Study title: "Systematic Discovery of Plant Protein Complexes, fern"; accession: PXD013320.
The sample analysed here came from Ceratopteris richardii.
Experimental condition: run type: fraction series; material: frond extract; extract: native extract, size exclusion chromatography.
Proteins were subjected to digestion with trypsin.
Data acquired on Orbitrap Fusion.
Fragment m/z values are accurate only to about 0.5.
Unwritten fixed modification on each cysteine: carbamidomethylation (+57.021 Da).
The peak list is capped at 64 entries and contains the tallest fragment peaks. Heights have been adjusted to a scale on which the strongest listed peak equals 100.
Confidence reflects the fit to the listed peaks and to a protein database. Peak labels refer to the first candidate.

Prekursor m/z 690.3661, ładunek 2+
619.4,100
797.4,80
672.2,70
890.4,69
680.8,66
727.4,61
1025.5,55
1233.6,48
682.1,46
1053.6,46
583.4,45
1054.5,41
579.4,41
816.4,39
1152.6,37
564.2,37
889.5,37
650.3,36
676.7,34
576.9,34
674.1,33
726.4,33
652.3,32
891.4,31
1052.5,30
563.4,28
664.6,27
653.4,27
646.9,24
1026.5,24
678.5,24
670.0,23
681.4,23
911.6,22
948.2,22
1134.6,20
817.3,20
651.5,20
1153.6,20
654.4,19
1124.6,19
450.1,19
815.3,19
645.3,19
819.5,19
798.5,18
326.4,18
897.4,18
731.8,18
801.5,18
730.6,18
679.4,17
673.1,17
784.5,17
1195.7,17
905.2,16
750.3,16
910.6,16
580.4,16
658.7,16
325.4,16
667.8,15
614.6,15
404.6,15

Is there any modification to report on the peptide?
Modified: yes (oxidation on M10).

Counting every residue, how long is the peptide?
Residue count: 13.

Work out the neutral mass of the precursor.
1378.718 Da, which is the difference m/z − 1.00728 multiplied by 2.

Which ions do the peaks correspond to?
450.1	y4
579.4	y5
580.4	y5 isotope
583.4	b6
650.3	y6
651.5	y6 isotope
681.4	prec-H2O++
797.4	y7
798.5	y7 isotope
801.5	b8
1025.5	y9
1026.5	y9 isotope
1124.6	y10
1134.6	b11
1195.7	y11
1233.6	b12

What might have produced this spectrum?
LAAVDLFAEM(ox)GVK [0.99]

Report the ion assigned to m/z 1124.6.
The ion y10 gives the peak at m/z 1124.6; it corresponds to the last 10 residues (VDLFAEMGVK), charge 1+.

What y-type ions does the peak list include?
y4, y5, y6, y7, y9, y10 and y11.

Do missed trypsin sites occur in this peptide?
Zero missed sites.